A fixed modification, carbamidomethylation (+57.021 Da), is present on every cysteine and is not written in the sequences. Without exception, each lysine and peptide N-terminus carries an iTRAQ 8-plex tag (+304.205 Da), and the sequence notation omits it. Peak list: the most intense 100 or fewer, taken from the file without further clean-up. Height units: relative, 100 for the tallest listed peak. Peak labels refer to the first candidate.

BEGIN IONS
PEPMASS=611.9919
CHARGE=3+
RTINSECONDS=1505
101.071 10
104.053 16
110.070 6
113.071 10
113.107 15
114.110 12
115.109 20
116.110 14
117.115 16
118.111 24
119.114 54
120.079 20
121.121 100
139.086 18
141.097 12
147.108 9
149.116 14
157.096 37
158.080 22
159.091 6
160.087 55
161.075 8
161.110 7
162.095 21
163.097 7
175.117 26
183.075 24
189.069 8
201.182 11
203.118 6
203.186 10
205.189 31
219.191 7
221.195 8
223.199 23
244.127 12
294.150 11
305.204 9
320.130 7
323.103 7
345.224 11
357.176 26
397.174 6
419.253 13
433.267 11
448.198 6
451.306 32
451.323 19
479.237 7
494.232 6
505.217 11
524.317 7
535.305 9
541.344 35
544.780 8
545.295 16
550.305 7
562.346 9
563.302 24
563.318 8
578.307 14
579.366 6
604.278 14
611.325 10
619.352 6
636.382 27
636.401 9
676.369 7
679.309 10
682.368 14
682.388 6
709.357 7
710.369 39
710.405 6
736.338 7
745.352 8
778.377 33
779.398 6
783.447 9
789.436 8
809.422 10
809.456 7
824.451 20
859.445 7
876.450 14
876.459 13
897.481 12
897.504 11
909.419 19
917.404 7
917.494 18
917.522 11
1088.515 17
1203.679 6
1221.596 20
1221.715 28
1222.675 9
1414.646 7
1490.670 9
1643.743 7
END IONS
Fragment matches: 175.117 -> y1 | 345.224 -> y3 | 541.344 -> y5 | 783.447 -> y7 | 897.481 -> y8 | 419.253 -> b2 | 563.302 -> b4 | 710.369 -> b5 | 809.456 -> b6 | 524.317 -> y5-NH3 | 545.295 -> b4-H2O | 917.494 -> prec^2+ | 101.071 -> immonium Q | 113.107 -> reporter ion | 114.110 -> reporter ion | 115.109 -> reporter ion | 116.110 -> reporter ion | 117.115 -> reporter ion | 118.111 -> reporter ion | 119.114 -> reporter ion | 121.121 -> reporter ion
Proposed sequence: GGGSFVQNNQPVGLR (prob. 90%)
Modifications: only the fixed ones
Chemical formula: C72[13C]7H128N25[15N]O24
Calculated mass: 1832.9800 Da
Error: -14.2 ppm
Precursor neutral mass: 1832.954 Da

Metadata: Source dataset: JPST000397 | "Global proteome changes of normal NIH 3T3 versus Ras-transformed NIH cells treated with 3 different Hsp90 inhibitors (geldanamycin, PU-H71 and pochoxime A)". The sample analysed here came from Mus musculus. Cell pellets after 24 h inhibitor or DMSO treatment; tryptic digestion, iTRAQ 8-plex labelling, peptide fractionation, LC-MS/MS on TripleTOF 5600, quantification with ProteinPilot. The sample: material: cultured fibroblast cells; time: 24 h treatment; medium: DMEM with 10% fetal bovine serum; mixed in run: normal NIH-3T3 and Ras-transformed NIH-3T3 cells treated with vehicle (DMSO), geldanamycin, PU-H71 or pochoxime A. Peptides were generated by digestion with trypsin. Instrument | TripleTOF 5600.